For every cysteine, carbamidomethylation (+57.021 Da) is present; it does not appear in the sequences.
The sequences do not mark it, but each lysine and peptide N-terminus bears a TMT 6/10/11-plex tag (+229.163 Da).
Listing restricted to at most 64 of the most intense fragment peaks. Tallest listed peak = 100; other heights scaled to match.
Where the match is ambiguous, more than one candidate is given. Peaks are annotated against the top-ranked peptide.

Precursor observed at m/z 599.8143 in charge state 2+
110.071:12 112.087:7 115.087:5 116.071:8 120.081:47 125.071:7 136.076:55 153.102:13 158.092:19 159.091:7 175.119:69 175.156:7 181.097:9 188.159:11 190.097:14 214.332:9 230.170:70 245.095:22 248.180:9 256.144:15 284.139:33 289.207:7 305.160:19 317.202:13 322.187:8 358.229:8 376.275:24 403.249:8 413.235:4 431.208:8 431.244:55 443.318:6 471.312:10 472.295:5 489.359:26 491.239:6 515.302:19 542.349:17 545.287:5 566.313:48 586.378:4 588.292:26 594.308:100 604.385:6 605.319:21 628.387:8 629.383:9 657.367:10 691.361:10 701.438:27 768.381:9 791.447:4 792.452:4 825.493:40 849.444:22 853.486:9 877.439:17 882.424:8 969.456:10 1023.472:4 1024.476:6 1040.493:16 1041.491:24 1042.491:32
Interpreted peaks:
- y1, 175.119
- y2, 322.187
- y4, 605.319
- y5, 768.381
- y6, 882.424
- b1, 317.202
- b2, 431.244
- b3, 594.308
- b4, 691.361
- b5, 877.439
- y1-NH3, 158.092
- y2-NH3, 305.160
- y3-NH3, 491.239
- y4-NH3, 588.292
- b2-H2O, 413.235
- a1, 289.207
- a2, 403.249
- a3, 566.313
- a5, 849.444
- PW-CO internal, 256.144
- PW internal, 284.139
- PWF internal, 431.208
- imm. R-NH3, 112.087
- imm. F, 120.081
- imm. Y, 136.076
- imm. W, 159.091
- whole tag, 230.170
What it could be:
* SNYPWFR, 0.99
Modifications: only the fixed ones; Molecular formula: C55[13C]4H80N13[15N]O13; Monoisotopic mass: 1197.6134 Da; Error: +0.6 ppm; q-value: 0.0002; Observed mass: 1197.614 Da; Residues the ladder does not order: none

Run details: Digestion enzyme: trypsin.